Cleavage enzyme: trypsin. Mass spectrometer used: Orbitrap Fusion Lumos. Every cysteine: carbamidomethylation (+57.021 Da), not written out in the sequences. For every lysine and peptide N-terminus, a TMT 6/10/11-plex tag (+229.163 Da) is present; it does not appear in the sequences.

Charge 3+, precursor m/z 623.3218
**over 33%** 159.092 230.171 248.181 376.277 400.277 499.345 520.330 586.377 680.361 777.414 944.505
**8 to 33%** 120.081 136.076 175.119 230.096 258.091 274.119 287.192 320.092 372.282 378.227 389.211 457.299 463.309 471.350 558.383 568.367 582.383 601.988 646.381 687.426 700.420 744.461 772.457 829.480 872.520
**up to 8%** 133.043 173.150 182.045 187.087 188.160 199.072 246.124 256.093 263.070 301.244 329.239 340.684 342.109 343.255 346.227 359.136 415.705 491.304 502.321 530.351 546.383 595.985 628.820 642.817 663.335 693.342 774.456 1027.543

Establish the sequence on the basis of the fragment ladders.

For the precursor at m/z 623.3218 in charge state 3+, the neutral mass is 1866.944 Da.

y ions read from the C-terminal end; the starting point is water plus a proton (19.018):
y1 376.277: +357.259 = K(+229.16)
y2 463.309: +87.032 = S
y3 520.330: +57.021 = G
y4 680.361: +160.031 = C(+57.02)
y5 777.414: +97.053 = P
Difference between MH+ and the last y ion: 1090.54 = an open gap

b-ion series, N-terminus onward, starting at 1.007 (a proton):
b1 287.192: +286.185 = G with the terminal +229.16
b2 400.277: +113.085 = L/I
b3 499.345: +99.068 = V
b4 586.377: +87.032 = S
b5 772.457: +186.080 = W
b6 829.480: +57.023 = G
b7 944.505: +115.025 = D

From b 944.505, y 777.414 and the neutral mass: 147.04 = M(+15.99)

Result: GLVSWGDM[+15.9949]PCGSK, 1866.937 Da (calculated). Caveat: nothing in these steps tells L from I.

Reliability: 0.99
Identified fragments: 944.505 = b7, 777.414 = y5, 520.330 = y3, 230.171 = intact tag, 499.345 = b3, 586.377 = b4, 680.361 = y4, 400.277 = b2, 376.277 = y1, 159.092 = imm(W), 568.367 = b4-H2O, 601.988 = precursor-CH4SO 3+, 463.309 = y2, 372.282 = a2, 471.350 = a3, 230.096 = int PC-CO, 287.192 = b1, 389.211 = y5 2+, 258.091 = int PC, 744.461 = a5, 320.092 = int GDM[+15.9949], 772.457 = b5, 274.119 = int SW, 558.383 = a4, 829.480 = b6, 1027.543 = b8-CH4SO, 263.070 = int DM[+15.9949], 133.043 = imm(C(cam)), 246.124 = int SW-CO, 359.136 = int WGD, 663.335 = y4-NH3, 340.684 = y4 2+, 502.321 = y3-H2O